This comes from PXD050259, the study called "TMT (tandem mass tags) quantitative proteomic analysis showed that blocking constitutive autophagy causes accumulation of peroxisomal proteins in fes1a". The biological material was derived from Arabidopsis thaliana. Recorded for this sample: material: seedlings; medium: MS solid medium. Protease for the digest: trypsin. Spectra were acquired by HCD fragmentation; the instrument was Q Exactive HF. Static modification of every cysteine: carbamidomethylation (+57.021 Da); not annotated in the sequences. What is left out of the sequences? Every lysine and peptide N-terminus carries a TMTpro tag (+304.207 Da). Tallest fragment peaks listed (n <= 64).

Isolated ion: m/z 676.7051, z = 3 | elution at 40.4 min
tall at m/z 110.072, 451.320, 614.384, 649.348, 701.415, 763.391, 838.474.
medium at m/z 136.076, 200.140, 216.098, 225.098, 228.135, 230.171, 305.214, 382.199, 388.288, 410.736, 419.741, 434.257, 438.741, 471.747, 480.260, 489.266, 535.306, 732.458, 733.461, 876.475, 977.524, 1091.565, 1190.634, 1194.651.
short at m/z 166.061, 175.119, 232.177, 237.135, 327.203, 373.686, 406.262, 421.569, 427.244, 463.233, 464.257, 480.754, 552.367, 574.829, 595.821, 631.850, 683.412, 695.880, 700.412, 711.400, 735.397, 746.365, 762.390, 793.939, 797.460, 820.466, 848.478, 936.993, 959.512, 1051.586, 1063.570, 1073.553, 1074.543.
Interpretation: ETNNLTNVHSYK
How sure: 0.99
Other candidates: none in contention
Modified residues: only the fixed ones | Formula: C76[13C]14H144N20[15N]4O28 | Calculated monoisotopic mass: 2027.0933 Da | Precursor mass error: +0.1 ppm | Cleavages seen: 11 of 11 | Precursor neutral mass: 2027.093 Da
Ions assigned:
mz,ion
110.072,imm H
136.076,imm Y
200.140,int NL-CO
216.098,int TN
225.098,int HS
228.135,int NL
237.135,int VH
305.214,cleaved tag
406.262,a1
410.736,y4-H2O^2+
419.741,y4^2+
434.257,b1
451.320,y1
535.306,b2
614.384,y2
649.348,b3
701.415,y3
735.397,a4
746.365,b4-NH3
763.391,b4
820.466,y4-H2O
838.474,y4
848.478,a5
876.475,b5
959.512,b6-H2O
977.524,b6
1051.586,y6
1063.570,a7
1073.553,b7-H2O
1074.543,b7-NH3
1091.565,b7
1190.634,b8